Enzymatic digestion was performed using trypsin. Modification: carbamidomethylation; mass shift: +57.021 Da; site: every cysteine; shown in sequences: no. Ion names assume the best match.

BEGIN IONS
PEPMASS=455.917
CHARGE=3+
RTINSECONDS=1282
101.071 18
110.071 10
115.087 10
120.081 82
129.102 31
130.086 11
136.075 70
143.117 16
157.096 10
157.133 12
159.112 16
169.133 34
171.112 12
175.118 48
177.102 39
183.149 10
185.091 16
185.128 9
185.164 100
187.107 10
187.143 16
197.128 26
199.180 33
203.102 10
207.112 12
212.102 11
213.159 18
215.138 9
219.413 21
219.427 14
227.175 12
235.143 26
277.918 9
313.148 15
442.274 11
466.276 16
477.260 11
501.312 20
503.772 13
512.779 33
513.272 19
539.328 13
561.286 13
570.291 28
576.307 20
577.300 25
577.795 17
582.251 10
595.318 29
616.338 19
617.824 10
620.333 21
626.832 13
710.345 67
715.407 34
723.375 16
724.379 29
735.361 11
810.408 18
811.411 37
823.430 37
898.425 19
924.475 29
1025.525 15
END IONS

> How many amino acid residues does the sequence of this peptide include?
The peptide is 12 residues long.

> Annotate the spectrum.
- 129.102: y1-H2O
- 130.086: y1-NH3
- 136.075: Imm-Y
- 185.164: a2
- 213.159: b2
- 466.276: y3
- 513.272: y8^2
- 577.300: y10^2
- 595.318: y4
- 617.824: y11-H2O^2
- 626.832: y11^2
- 710.345: y5
- 823.430: y6
- 924.475: y7
- 1025.525: y8

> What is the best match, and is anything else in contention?
LVGATTLDEYRK
Match confidence: confident, 99%

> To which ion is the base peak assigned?
m/z 185.164 is due to a2, that is, the first 2 residues (LV), charge 1+, minus CO.